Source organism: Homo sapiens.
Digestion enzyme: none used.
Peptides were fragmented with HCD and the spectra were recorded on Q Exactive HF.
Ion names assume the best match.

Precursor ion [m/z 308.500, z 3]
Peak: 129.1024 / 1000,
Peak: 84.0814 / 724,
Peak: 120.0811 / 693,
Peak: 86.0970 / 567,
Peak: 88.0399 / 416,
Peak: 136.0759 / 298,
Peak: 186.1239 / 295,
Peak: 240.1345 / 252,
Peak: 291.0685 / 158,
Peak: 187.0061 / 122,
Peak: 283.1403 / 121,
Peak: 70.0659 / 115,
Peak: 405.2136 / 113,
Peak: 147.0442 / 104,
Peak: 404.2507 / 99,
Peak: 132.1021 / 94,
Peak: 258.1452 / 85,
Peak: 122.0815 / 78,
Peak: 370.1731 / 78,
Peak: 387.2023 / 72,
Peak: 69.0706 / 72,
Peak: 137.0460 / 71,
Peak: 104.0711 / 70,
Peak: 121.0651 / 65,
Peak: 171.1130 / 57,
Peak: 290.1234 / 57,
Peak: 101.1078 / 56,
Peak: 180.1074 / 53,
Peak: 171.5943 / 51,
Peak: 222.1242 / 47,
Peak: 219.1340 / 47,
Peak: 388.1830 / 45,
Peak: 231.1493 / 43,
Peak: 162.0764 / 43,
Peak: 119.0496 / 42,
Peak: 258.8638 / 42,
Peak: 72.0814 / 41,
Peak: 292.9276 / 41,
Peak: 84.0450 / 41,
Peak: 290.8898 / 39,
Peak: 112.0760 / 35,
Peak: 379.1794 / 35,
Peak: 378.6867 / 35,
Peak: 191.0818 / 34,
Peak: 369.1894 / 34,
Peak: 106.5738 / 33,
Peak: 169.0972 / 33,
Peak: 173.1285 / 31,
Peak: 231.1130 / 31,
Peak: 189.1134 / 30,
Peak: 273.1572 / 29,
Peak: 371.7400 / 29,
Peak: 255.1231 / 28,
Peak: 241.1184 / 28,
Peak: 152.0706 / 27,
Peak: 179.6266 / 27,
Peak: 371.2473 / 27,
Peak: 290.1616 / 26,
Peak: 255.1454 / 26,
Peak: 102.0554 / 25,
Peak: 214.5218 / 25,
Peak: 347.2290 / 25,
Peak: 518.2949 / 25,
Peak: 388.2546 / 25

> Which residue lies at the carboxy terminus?
L/I (leucine or isoleucine).

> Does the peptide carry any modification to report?
No, there is none to report.

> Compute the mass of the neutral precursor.
Subtract 1.00728 from the m/z and multiply the result by 3: 922.478 Da.

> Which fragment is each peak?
{"132.1021": "y1 +L", "219.1340": "y2 +S", "347.2290": "y3 +K", "404.2507": "y4 +G", "258.1452": "b2 +KE", "405.2136": "b3 +F", "240.1345": "b2-H2O", "241.1184": "b2-NH3", "121.0651": "b2-NH3²⁺", "387.2023": "b3-H2O", "388.1830": "b3-NH3", "101.1078": "a1", "255.1454": "internal GKS-H2O", "273.1572": "internal GKS", "84.0450": "imm E-H2O", "84.0814": "imm K-NH3", "86.0970": "imm L/I", "88.0399": "imm D", "102.0554": "imm E", "120.0811": "imm F"}

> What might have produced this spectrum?
KEFDGKSL - confident, 99%

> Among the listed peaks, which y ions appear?
y1, y2, y3 and y4.